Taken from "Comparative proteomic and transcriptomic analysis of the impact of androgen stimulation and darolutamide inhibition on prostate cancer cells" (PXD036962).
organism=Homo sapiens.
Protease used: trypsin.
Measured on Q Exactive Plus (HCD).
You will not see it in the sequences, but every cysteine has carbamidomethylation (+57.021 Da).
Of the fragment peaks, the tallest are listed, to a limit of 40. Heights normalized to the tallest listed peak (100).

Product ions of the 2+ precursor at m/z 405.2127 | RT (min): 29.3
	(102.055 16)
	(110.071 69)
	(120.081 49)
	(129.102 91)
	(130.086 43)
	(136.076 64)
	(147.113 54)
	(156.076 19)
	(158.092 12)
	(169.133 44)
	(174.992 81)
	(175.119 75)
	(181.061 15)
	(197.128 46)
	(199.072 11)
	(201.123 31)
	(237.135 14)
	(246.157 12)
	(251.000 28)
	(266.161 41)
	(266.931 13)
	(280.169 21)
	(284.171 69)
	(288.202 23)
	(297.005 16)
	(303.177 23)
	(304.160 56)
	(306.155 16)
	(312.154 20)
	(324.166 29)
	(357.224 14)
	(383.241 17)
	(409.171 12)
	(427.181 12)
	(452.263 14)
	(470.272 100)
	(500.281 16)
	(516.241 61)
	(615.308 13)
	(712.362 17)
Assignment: (pyro)-QDISVHK
Match probability: 99%
Next best: none close
Calculated mass: 808.4079 Da
Error: +3.6 ppm
Bond coverage: 4 of 6
Protein: U3 small nucleolar ribonucleoprotein protein MPP10 (MPHOSPH10, O00566)
Protein positions: 672-678
Organism: Homo sapiens
Order taken from the database: Q1-I3
Matched peaks: y1 at 147.113, y2 at 284.171, y3 at 383.241, y4 at 470.272, b4 at 427.181, y1-H2O at 129.102, y1-NH3 at 130.086, y2-H2O at 266.161, y4-H2O at 452.263, b4-H2O at 409.171, a2 at 199.072, a3 at 312.154, int SVH-H2O at 306.155, int SVH at 324.166, imm H at 110.071